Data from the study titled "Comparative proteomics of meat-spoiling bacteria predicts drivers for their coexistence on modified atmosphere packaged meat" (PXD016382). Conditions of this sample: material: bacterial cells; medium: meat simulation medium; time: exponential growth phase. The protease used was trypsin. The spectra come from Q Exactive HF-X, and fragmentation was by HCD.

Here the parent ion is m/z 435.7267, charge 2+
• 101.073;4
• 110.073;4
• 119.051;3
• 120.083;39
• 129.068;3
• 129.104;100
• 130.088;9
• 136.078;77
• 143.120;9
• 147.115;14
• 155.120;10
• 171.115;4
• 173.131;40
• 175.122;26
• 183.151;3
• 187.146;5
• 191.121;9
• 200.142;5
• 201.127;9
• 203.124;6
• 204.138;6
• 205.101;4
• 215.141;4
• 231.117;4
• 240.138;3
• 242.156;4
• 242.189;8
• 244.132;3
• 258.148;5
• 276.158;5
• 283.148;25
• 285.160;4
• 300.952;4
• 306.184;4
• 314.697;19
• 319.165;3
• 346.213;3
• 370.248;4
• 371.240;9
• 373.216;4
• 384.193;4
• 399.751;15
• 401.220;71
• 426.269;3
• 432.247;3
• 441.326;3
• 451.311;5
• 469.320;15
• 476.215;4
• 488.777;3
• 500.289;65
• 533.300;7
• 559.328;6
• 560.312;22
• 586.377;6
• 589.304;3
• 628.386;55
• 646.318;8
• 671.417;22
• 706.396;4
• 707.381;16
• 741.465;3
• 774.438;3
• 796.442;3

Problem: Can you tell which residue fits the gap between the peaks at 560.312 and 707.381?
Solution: A gap of 147.069 fits phenylalanine (F), residue mass 147.068.

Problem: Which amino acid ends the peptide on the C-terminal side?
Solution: Lysine (K)

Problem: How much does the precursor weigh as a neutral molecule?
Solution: 869.439 Da, obtained as 2 × (m/z − 1.00728).

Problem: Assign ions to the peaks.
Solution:
imm Y 136.078
imm F 120.083
a2 283.148
y5 560.312
y6 707.381
y1 147.115
y1-NH3 130.088
y2 276.158
y2-H2O 258.148

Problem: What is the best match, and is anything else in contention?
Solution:
1. YFGNIEK [0.95]

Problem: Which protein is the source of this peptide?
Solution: lipoate--protein ligase (CKN69_08190, A0A2R7ZZB9, Carnobacterium divergens), residues 321 to 327 (other genes whose proteins hold it: 2).

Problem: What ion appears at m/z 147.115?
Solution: For m/z 147.115, the assignment is y1: the last residue (K), charge 1+.

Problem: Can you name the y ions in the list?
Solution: y1, y2, y5 and y6.

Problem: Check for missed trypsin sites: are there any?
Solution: Zero.